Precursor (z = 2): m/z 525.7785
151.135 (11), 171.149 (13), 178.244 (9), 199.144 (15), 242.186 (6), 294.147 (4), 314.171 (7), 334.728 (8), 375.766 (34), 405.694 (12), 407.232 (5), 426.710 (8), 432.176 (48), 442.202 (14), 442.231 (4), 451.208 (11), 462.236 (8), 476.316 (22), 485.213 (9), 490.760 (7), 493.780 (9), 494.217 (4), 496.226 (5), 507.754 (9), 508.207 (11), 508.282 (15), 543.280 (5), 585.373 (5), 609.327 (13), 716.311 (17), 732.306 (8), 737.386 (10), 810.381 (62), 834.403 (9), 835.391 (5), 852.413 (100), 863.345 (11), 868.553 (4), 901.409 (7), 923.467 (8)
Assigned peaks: 294.147 y2, 407.232 y3, 508.282 y4, 609.327 y5, 737.386 y6, 852.413 y7, 426.710 y7²⁺, 199.144 b2, 314.171 b3, 442.231 b4, 543.280 b5, 834.403 y7-H2O, 835.391 y7-NH3, 171.149 a2, 493.780 prec-CH4SO²⁺
Putative peptide: VVDQTTLM(ox)K
Certainty: 99%
Calculated mass: 1049.5427 Da
Share of listed intensity explained: 39%
Bonds covered: 6 of 8
Protein match: Transformation/transcription domain-associated protein (TRRAP, Q9Y4A5)
Precursor neutral mass: 1049.542 Da
Stretches of unproven order: M8-K9

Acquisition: Sample species: Homo sapiens. Sample conditions: material: CD34-enriched hematopoietic progenitor cells from mobilized blood; clinical group: benign (no hematological malignancy); extract: HLA class I peptides (W6/32 immunoaffinity); method: nano-LC-MS/MS, Orbitrap Fusion Lumos, CID, positive. Digestion enzyme: none used. The fragments were produced by CID.